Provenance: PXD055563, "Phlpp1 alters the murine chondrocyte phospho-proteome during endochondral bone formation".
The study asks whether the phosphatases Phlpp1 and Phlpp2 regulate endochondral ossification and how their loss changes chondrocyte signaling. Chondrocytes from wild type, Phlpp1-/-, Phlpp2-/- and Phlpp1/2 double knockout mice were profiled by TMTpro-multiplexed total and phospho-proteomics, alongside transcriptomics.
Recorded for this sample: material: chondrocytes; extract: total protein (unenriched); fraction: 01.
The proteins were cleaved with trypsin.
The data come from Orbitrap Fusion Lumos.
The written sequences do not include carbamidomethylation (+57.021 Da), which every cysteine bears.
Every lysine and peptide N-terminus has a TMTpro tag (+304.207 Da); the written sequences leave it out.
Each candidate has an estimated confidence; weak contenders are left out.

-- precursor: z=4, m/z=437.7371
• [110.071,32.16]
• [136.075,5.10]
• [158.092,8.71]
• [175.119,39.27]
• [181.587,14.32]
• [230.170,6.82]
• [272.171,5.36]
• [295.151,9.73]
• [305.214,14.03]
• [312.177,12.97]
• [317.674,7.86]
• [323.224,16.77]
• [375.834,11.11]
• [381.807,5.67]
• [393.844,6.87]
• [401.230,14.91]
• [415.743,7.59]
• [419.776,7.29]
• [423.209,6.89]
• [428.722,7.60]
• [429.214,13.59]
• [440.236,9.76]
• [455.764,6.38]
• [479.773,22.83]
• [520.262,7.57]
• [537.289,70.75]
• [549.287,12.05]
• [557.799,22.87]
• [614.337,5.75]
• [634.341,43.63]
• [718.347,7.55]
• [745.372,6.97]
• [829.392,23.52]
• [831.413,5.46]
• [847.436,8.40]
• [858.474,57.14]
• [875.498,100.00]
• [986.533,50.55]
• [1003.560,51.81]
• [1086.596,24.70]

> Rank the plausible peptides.
ERGPGGQQPPQHR (confidence 99%)

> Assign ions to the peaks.
m/z 175.119: y1
m/z 312.177: y2
m/z 440.236: y3
m/z 537.289: y4
m/z 634.341: y5
m/z 317.674: y5^2+
m/z 401.230: b5^2+
m/z 858.474: b6
m/z 986.533: b7
m/z 557.799: b8^2+
m/z 158.092: y1-17
m/z 295.151: y2-17
m/z 423.209: y3-17
m/z 520.262: y4-17
m/z 745.372: y6-17
m/z 549.287: b8-17^2+
m/z 110.071: imm H
m/z 305.214: cleaved tag